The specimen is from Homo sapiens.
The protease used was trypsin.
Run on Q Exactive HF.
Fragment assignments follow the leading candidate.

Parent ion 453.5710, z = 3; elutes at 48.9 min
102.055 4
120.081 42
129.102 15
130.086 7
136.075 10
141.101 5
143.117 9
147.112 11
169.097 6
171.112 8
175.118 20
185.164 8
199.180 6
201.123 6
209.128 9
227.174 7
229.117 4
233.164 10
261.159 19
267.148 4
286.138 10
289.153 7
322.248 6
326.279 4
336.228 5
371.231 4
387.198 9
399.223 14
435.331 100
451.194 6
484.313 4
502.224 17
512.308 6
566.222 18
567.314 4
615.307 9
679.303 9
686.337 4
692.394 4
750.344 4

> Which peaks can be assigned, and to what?
175.118: y1 | 451.194: y3 | 566.222: y4 | 679.303: y5 | 750.344: y6 | 171.112: b2 | 399.223: b4 | 512.308: b5 | 387.198: y3-CH4SO | 502.224: y4-CH4SO | 615.307: y5-CH4SO | 143.117: a2 | 484.313: a5 | 286.138: internal GLD

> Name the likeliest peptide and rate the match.
IGLDLPALN[Deamidated]M[Oxidation]Q[Deamidated]R
How sure: 99%

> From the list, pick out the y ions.
y1, y3, y4, y5 and y6.

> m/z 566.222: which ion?
The ion at m/z 566.222 is y4, corresponding to the last 4 residues (NMQR), charge 1+.